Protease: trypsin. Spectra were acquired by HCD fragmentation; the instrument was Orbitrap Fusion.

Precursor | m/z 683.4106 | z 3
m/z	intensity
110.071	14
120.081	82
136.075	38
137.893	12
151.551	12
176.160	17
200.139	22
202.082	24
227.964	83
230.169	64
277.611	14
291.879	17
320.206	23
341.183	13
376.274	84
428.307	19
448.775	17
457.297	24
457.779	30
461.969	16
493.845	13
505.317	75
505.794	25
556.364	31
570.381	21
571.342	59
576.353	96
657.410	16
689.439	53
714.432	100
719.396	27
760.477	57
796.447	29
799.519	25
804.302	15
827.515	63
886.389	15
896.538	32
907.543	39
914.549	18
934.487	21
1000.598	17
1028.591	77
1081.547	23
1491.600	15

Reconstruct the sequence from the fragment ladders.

Precursor at m/z 683.4106 and 3+, hence neutral mass 2047.210 Da.

With water plus a proton (19.018) as the starting point, the y ladder from the C-terminus reads:
y1 376.274: +357.256 = K(+229.16)
y2 505.317: +129.043 = E
y3 576.353: +71.036 = A
y4 689.439: +113.086 = L/I
y5 760.477: +71.038 = A
y6 907.543: +147.066 = F
Spacing between the final y ion and MH+: 1140.67 = an unassigned stretch

b series, read from the N-terminus, beginning at a proton (1.007):
b2 428.307: +427.300 = a gap consistent with V + V, after taking off the terminal +229.16
b3 556.364: +128.057 = Q
b4 657.410: +101.046 = T
b5 714.432: +57.022 = G
b6 827.515: +113.083 = L/I
b7 914.549: +87.034 = S
b8 1028.591: +114.042 = N

b 1028.591 plus y 907.543 differs from the neutral mass plus two protons by 113.09 = L/I

Result: (427.300 Da)QTGLSNLFALAEK[TMT6plex], incomplete where a mass is shown. Read L as L or I.

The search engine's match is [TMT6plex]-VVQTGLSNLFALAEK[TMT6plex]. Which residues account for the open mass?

[TMT6plex]-VV accounts for the 427.300 gap (calc. 427.300).
Calculated mass 2047.208 Da; observed 2047.210 Da.

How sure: 0.99
Matched peaks: 120.081 [imm. F]; 202.082 [internal-SN]; 230.169 [intact tag]; 376.274 [y1]; 428.307 [b2]; 505.317 [y2]; 556.364 [b3]; 576.353 [y3]; 657.410 [b4]; 689.439 [y4]; 714.432 [b5]; 760.477 [y5]; 799.519 [a6]; 827.515 [b6]; 896.538 [b7-H2O]; 907.543 [y6]; 914.549 [b7]; 1000.598 [a8]; 1028.591 [b8]